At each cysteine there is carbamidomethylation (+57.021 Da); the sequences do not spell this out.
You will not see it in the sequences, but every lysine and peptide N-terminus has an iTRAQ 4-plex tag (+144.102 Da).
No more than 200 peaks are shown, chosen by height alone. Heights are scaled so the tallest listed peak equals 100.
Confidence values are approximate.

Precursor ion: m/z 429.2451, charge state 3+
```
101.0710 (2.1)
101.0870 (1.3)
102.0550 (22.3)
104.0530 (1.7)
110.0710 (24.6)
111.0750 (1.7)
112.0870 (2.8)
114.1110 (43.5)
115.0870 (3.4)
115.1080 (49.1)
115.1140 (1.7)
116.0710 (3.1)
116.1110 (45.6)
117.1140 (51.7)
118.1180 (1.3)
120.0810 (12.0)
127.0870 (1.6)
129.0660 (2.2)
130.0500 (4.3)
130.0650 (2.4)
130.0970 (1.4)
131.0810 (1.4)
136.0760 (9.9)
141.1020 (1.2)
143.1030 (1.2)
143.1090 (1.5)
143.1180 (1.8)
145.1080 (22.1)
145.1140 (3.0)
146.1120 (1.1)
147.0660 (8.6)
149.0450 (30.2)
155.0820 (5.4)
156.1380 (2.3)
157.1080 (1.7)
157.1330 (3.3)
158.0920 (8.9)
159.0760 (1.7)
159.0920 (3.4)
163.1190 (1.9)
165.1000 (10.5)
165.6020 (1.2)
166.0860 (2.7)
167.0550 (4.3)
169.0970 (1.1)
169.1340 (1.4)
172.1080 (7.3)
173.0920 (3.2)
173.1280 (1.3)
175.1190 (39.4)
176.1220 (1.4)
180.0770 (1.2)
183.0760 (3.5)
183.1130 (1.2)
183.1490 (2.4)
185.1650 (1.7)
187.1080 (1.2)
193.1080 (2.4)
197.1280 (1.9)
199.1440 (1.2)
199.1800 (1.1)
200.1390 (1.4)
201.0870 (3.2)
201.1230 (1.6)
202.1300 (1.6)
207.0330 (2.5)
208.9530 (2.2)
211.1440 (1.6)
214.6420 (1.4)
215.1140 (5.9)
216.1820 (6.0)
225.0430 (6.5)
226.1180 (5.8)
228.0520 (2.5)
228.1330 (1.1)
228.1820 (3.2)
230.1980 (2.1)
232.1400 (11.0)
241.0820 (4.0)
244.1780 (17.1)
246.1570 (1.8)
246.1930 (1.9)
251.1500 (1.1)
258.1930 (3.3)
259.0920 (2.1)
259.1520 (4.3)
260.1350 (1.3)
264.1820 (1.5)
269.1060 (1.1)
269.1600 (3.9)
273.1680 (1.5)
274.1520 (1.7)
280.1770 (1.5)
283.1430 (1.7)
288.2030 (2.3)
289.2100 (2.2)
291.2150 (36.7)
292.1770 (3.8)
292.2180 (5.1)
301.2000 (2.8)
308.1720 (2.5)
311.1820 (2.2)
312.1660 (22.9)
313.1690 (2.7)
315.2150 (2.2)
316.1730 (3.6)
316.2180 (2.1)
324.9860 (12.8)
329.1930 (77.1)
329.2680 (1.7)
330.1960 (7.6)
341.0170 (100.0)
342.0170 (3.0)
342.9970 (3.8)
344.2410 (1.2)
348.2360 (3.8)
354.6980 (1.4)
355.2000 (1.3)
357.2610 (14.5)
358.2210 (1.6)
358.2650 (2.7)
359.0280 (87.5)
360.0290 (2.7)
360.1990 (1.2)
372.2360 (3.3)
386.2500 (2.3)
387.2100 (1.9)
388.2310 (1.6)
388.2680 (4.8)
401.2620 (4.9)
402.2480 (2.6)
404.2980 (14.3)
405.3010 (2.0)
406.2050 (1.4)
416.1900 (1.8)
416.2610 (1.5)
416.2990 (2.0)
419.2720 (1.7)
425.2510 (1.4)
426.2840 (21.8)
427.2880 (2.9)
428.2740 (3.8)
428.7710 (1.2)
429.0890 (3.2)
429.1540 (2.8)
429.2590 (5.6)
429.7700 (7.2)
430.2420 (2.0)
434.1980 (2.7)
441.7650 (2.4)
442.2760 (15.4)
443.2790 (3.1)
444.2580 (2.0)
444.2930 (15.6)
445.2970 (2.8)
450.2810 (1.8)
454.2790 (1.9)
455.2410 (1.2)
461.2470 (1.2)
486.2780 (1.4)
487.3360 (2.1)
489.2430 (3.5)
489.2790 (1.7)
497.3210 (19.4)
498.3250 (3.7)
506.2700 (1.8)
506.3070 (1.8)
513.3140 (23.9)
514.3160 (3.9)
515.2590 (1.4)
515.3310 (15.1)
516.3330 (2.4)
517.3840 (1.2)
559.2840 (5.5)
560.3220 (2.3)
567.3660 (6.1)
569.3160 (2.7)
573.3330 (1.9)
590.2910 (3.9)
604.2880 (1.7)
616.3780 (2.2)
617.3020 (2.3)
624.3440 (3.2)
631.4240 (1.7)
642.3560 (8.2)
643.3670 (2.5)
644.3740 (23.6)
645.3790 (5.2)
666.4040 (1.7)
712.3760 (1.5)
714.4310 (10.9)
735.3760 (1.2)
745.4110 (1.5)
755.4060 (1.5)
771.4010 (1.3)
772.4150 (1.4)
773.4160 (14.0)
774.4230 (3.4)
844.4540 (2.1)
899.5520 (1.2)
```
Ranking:
* VISAEEALPGR | almost certain, 99%
Calculated mass: 1284.7160 Da
Precursor mass error: -1.9 ppm
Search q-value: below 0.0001
Protein match: Mitochondrial peptide methionine sulfoxide reductase (Msra, Q9D6Y7)
Location: 28-38
Organism: Mus musculus
Order not shown by the fragments: none
Fragment matches: 102.0550 (imm E), 112.0870 (imm R-NH3), 114.1110 (reporter), 115.1080 (reporter), 115.1140 (reporter), 116.1110 (reporter), 117.1140 (reporter), 118.1180 (reporter isotope), 145.1080 (cleaved tag), 146.1120 (cleaved tag isotope), 157.1080 (y1-H2O), 158.0920 (y1-NH3), 165.1000 (y3²⁺), 165.6020 (y3²⁺ isotope), 175.1190 (y1), 176.1220 (y1 isotope), 215.1140 (y2-NH3), 216.1820 (a1), 232.1400 (y2), 244.1780 (b1), 311.1820 (y3-H2O), 312.1660 (y3-NH3), 313.1690 (y3-NH3 isotope), 329.1930 (y3), 329.2680 (a2), 330.1960 (y3 isotope), 357.2610 (b2), 358.2650 (b2 isotope), 416.2990 (a3), 425.2510 (y4-NH3), 426.2840 (b3-H2O), 427.2880 (b3-H2O isotope), 442.2760 (y4), 443.2790 (y4 isotope), 444.2930 (b3), 445.2970 (b3 isotope), 487.3360 (a4), 497.3210 (b4-H2O), 498.3250 (b4-H2O isotope), 513.3140 (y5), 514.3160 (y5 isotope), 515.3310 (b4), 516.3330 (b4 isotope), 616.3780 (a5), 624.3440 (y6-H2O), 642.3560 (y6), 643.3670 (p²⁺), 644.3740 (b5), 645.3790 (b5 isotope), 755.4060 (b6-H2O), 771.4010 (y7), 773.4160 (b6), 774.4230 (b6 isotope), 844.4540 (b7)

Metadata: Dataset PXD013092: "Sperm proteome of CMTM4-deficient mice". Sample origin: Mus musculus. Recorded for this sample: material: sperm; itraq mix: Cmtm4 knockout and wild type. For digestion, trypsin was used. Measured on Q Exactive.